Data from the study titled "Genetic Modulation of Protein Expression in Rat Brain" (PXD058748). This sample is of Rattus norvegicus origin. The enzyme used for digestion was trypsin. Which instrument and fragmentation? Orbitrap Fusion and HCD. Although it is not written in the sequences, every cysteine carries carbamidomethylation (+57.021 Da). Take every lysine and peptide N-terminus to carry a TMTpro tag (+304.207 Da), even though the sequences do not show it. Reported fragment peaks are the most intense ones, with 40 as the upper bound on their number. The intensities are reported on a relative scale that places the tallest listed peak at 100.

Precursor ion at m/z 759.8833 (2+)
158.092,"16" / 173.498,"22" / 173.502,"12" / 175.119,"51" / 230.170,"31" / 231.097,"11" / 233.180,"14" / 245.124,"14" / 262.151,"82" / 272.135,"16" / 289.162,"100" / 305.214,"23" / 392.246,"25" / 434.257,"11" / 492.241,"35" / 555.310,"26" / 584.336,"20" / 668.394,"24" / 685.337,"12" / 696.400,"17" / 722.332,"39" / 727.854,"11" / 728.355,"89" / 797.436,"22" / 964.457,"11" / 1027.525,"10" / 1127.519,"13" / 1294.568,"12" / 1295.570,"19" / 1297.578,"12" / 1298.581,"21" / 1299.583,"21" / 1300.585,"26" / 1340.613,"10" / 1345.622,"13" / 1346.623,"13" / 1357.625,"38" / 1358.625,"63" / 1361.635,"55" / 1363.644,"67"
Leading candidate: SYIETETESR
Confidence: 99%
Mods: only the fixed ones
Calculated monoisotopic mass: 1517.7534 Da
Precursor error: -0.9 ppm
Explained intensity: 35%
Precursor neutral mass: 1517.752 Da
Order not fixed by the main ion series: T5-E6, T7-E8
Explained peaks:
| m/z | ion |
|---|---|
| 262.15 | y2 |
| 175.12 | y1 |
| 722.33 | y6 |
| 492.24 | y4 |
| 555.31 | b2 |
| 392.25 | b1 |
| 668.39 | b3 |
| 305.21 | tag ion |
| 797.44 | b4 |
| 158.09 | y1-NH3 |
| 245.12 | y2-NH3 |
| 1127.52 | y9 |
| 964.46 | y8 |
| 1027.53 | b6 |